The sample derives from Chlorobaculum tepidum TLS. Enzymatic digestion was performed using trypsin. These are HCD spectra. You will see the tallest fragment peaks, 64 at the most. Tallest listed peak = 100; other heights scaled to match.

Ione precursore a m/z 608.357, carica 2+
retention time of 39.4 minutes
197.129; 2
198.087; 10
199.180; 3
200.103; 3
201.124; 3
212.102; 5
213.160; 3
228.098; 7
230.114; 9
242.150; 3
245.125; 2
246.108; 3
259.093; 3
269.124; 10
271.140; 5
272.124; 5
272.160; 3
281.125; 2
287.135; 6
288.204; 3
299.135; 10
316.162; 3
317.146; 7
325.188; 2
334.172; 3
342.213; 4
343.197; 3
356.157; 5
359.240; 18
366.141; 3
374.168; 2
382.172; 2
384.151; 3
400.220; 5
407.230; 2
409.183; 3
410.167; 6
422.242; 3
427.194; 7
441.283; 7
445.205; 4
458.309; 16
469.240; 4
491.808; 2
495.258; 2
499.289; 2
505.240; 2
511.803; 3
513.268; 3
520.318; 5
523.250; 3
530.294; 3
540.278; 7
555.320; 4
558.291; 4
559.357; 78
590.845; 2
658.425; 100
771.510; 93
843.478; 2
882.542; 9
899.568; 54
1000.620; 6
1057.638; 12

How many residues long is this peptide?
Residue count: 12.

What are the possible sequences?
ASGTQLVTVALR
Est. probability: 0.99

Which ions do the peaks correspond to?
658.425 -> y6, 771.510 -> y7, 559.357 -> y5, 899.568 -> y8, 359.240 -> y3, 458.309 -> y4, 1057.638 -> y10, 299.135 -> b4-H2O, 269.124 -> GTQ-H2O internal, 198.087 -> b3-H2O, 230.114 -> TQ internal, 882.542 -> y8-NH3, 441.283 -> y4-NH3, 427.194 -> b5-H2O, 228.098 -> SGT-H2O internal, 540.278 -> b6-H2O, 317.146 -> b4, 1000.620 -> y9, 287.135 -> GTQ internal, 520.318 -> y10-H2O²⁺, 212.102 -> TQ-H2O internal, 400.220 -> GTQL internal, 445.205 -> b5, 342.213 -> y3-NH3, 558.291 -> b6, 288.204 -> y2, 242.150 -> QL internal, 246.108 -> SGT internal, 272.160 -> TVA internal, 201.124 -> VT internal, 213.160 -> LV internal, 530.294 -> a6, 343.197 -> TQL internal, 325.188 -> TQL-H2O internal, 491.808 -> y9-H2O²⁺, 374.168 -> SGTQ internal

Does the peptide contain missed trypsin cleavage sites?
Zero.

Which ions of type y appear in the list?
y2, y3, y4, y5, y6, y7, y8, y9 and y10.

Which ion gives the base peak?
m/z 658.425 is labelled y6, which refers to the last 6 residues (VTVALR), charge 1+.

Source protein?
Thiazole synthase (thiG, Q8KEJ1), residues 34 to 45.